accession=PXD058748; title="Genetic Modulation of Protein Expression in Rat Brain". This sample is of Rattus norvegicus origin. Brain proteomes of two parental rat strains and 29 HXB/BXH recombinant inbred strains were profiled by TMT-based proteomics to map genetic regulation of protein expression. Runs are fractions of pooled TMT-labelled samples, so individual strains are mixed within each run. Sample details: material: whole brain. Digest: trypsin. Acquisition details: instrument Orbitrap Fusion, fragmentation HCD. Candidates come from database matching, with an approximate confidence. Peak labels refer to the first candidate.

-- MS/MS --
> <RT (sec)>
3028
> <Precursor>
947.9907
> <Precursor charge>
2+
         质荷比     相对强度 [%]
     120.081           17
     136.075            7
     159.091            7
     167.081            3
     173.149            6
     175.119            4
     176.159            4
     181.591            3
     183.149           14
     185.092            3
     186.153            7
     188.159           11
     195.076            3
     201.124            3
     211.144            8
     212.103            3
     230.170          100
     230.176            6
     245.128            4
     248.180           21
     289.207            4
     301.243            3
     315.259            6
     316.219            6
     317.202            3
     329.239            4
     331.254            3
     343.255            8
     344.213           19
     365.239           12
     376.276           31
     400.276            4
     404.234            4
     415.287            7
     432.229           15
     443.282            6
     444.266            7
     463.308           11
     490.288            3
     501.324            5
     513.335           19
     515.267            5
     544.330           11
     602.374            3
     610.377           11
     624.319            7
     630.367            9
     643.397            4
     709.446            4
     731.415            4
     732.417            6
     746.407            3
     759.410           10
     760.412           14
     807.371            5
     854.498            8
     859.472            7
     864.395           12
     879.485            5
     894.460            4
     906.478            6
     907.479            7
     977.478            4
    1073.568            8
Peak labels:
- intact tag, 230.170
- y1, 376.276
- immonium F, 120.081
- b2, 432.229
- b6-CH4SO, 864.395
- y2, 463.308
- y3, 610.377
- y5, 854.498
- immonium Y, 136.075
- b5-CH4SO, 807.371
- b3-CH4SO, 515.267
- a1, 289.207
- a2, 404.234
- b7-CH4SO, 977.478
- b1, 317.202
Ranking:
1. [TMT6plex]-SDM[Oxidation]YEGLPFFSK[TMT6plex] - probable, 95%
PTMs: a TMT 6/10/11-plex tag on the N-terminus, oxidation on M3 and a TMT 6/10/11-plex tag on K12 | Elemental formula: C82[13C]8H133N15[15N]2O25S | Calculated monoisotopic mass: 1893.9588 Da | Error: +4.2 ppm | Matched intensity: 42% | Bond coverage: 6 of 11 | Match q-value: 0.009 | Taxon: Rattus norvegicus | Stretches of unproven order: M3-L7, P8-F9